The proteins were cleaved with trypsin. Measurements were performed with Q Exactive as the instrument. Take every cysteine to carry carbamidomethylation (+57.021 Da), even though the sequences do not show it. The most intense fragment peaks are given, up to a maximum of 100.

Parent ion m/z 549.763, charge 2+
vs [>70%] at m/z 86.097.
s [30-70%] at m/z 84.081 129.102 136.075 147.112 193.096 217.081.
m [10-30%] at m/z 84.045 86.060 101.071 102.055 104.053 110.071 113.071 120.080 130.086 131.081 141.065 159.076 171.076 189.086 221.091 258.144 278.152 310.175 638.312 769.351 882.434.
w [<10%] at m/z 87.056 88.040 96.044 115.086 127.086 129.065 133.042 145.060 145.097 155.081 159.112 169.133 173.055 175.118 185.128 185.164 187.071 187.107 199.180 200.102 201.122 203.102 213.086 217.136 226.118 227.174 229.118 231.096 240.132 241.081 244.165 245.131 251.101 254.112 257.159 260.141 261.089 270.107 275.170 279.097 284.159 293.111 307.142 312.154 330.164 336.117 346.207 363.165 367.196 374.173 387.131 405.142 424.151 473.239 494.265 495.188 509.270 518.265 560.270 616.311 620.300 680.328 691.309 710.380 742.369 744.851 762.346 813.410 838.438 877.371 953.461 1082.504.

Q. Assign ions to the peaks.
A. y(1) (147.112), y(2) (275.170), y(3) (346.207), y(4) (509.270), y(5) (638.312), y(6) (769.351), y(7) (882.434), b(2) (217.081), b(3) (330.164), y(1)-H2O (129.102), y(1)-NH3 (130.086), y(2)-H2O (257.159), y(2)-NH3 (258.144), y(5)-H2O (620.300), b(3)-H2O (312.154), a(2) (189.086), internal YAQ (363.165), internal LME (374.173), internal MEY (424.151), internal MEYA (495.188), imm. E-H2O (84.045), imm. K-NH3 (84.081), imm. L/I (86.097), imm. D (88.040), imm. Q (101.071), imm. E (102.055), imm. M (104.053), imm. Y (136.075)

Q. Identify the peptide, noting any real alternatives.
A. TDLMEYAQK, probable

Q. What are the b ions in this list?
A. b2 and b3.